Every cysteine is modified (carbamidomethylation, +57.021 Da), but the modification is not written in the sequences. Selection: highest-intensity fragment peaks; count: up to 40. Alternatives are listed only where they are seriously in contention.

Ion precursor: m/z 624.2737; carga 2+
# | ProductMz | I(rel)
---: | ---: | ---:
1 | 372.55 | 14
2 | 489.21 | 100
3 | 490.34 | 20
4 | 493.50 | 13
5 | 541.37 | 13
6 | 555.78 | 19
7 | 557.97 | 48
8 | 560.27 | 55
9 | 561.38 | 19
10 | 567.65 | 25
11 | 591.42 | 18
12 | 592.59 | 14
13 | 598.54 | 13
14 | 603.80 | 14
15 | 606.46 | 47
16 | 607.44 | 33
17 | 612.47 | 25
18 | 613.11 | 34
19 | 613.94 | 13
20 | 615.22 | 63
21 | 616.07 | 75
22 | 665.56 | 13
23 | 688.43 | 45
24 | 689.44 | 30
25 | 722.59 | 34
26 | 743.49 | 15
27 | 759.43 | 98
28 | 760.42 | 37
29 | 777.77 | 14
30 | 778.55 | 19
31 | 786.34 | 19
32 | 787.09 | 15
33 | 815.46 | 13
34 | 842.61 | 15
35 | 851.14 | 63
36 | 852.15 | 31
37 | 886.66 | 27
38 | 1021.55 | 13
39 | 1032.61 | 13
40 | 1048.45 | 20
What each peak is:
  489.21 y_4
  490.34 y_4 13C
  493.50 b_9++
  541.37 b_5
  557.97 b_10++
  560.27 y_5
  561.38 y_5 13C
  615.22 precursor-H2O++
  688.43 b_6
  759.43 b_7
  760.42 b_7 13C
  1048.45 y_9
Proposed sequence: AKDPQ(deam)FAPEED (strong)
Mods: deamidation on Q5 | Formula: C54H78N12O22 | Calculated monoisotopic mass: 1246.5354 Da | Mass error: -2.0 ppm | Share of listed intensity explained: 44% | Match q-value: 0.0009 | Order not shown by the fragments: A1-K2, D3-Q5, P8-E9

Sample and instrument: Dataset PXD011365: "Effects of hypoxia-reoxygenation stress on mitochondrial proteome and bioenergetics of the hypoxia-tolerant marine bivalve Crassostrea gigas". The sample originates from Magallana gigas. Protease for the digest: trypsin. MS/MS fragmentation: CID. MS2 resolution: low (0.5 m/z tolerance).